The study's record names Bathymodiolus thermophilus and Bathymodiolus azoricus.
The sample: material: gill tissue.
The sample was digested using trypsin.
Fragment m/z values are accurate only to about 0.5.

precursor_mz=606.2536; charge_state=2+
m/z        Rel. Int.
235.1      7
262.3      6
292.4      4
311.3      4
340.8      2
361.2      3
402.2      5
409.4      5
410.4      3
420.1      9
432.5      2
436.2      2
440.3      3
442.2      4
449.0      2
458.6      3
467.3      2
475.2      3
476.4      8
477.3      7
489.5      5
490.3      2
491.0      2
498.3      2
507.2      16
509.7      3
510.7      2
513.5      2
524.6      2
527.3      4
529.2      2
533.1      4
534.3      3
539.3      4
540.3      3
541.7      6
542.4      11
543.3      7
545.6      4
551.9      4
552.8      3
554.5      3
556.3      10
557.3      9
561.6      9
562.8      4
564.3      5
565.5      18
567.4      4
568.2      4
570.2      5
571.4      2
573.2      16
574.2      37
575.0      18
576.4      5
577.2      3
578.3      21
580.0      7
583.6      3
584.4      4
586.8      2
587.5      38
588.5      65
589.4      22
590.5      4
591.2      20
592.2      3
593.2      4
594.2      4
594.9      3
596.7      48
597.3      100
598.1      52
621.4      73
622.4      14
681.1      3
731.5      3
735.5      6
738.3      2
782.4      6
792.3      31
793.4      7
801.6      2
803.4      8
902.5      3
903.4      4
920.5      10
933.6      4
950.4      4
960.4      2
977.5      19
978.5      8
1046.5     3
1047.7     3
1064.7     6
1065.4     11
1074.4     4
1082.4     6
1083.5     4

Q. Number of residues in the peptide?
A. It has 11 residues.

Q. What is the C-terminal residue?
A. Lysine, written K.

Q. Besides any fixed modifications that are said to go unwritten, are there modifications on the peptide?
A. Yes, report oxidation on M1.

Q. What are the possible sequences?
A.
- M(ox)SGQGNPDFDK (confident, 99%)

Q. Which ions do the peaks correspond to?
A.
| m/z | ion |
|---|---|
| 262.3 | y2 +DK |
| 621.4 | y5 +PDF |
| 792.3 | y7 +GN |
| 920.5 | y8 +Q |
| 977.5 | y9 +G |
| 235.1 | b2 +M(ox)S |
| 420.1 | b4 +GQ |
| 591.2 | b6 +GN |
| 803.4 | b8 +PD |
| 950.4 | b9 +F |
| 1065.4 | b10 +D |
| 507.2 | y4-17 |
| 902.5 | y8-18 |
| 903.4 | y8-17 |
| 960.4 | y9-17 |
| 1046.5 | y10-18 |
| 402.2 | b4-18 |
| 573.2 | b6-18 |
| 574.2 | b6-17 |
| 597.3 | precursor-18^2 |
| 592.2 | b6+i |
| 622.4 | y5+i |
| 793.4 | y7+i |
| 978.5 | y9+i |

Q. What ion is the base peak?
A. Ion precursor-18^2 is the peak at m/z 597.3: the whole peptide after loss of water.